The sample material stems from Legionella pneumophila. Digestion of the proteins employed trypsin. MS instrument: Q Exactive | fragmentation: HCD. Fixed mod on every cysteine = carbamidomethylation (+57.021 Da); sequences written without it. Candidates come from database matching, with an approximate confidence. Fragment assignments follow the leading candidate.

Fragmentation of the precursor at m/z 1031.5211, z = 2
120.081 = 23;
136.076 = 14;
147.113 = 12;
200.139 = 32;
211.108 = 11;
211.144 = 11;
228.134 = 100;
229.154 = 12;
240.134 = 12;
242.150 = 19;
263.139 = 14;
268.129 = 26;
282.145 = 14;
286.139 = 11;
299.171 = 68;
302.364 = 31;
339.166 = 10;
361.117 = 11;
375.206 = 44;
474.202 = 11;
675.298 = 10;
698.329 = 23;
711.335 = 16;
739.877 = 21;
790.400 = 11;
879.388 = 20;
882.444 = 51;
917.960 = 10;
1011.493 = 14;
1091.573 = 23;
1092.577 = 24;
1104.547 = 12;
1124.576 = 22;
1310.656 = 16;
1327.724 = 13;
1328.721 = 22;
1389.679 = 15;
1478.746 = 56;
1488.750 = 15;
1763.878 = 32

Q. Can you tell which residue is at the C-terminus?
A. K, that is, lysine.

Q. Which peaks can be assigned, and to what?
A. {"y1 +K": 147.113, "y3 +PM": 375.206, "y6 +HAD": 698.329, "y8 +AI": 882.444, "y9 +E": 1011.493, "y10 +L": 1124.576, "y11 +W": 1310.656, "y13 +PA": 1478.746, "y13++": 739.877, "y14++ +T": 790.400, "y16 +PS": 1763.878, "y17++ +A": 917.960, "b2 +NL": 228.134, "b3 +A": 299.171, "b2-NH3": 211.108, "b3-NH3": 282.145, "a2": 200.139, "internal PST-H2O": 268.129, "internal PST": 286.139}

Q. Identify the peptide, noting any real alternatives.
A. NLAPSTPAWLEAIHADPMK, high, 99%

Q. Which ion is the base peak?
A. m/z 228.134 is assigned as b2, that is, the first 2 residues (NL), charge 1+.

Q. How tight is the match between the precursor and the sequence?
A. That is an error of -3.7 ppm, since the calculated m/z is 1031.5249.

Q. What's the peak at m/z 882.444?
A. The ion y8 gives the peak at m/z 882.444; it corresponds to the last 8 residues (AIHADPMK), charge 1+.